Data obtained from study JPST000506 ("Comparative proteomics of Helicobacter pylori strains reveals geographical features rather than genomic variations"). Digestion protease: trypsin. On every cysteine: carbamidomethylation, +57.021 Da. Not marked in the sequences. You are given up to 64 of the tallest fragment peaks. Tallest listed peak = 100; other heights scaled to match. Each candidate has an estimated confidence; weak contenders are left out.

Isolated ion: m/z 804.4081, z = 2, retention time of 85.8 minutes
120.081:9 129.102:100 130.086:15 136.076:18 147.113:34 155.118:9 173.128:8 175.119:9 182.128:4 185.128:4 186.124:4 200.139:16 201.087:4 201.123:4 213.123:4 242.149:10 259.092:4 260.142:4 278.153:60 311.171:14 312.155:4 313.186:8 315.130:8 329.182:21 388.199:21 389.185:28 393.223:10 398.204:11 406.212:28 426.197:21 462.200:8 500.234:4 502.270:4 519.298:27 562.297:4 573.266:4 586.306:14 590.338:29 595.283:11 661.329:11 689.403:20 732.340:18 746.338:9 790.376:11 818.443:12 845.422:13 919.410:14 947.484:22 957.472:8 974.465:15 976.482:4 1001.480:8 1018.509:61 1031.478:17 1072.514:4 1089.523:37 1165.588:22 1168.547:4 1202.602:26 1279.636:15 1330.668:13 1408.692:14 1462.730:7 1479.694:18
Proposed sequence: KAENFAEEVALQMK
P(correct): 99%
Mods: none
Formula: C70H114N18O23S
Monoisotopic mass: 1606.8025 Da
Mass error: -0.5 ppm
Backbone bonds with an ion: 13 of 13
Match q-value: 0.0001
Protein: Elongation factor Ts (tsf, P55975)
Location: 342-355
Species: Helicobacter pylori
Precursor neutral mass: 1606.802 Da
Order taken from the database: none
Ion assignments: 120.081 immonium F | 129.102 y1-H2O | 130.086 y1-NH3 | 147.113 y1 | 182.128 b2-H2O | 185.128 internal AL | 200.139 b2 | 201.087 internal AE | 242.149 internal LQ | 259.092 internal EE | 260.142 y2-H2O | 278.153 y2 | 311.171 b3-H2O | 312.155 b3-NH3 | 313.186 internal ALQ | 315.130 internal AEN | 329.182 b3 | 388.199 y3-H2O | 389.185 y3-NH3 | 406.212 y3 | 426.197 b4-NH3 | 462.200 internal AENF | 502.270 y4-NH3 | 519.298 y4 | 573.266 b5-NH3 | 590.338 y5 | 661.329 b6 | 689.403 y6 | 790.376 b7 | 818.443 y7 | 919.410 b8 | 947.484 y8 | 1001.480 y9-NH3 | 1018.509 y9 | 1089.523 b10 | 1165.588 y10 | 1202.602 b11 | 1279.636 y11 | 1330.668 b12 | 1408.692 y12 | 1479.694 y13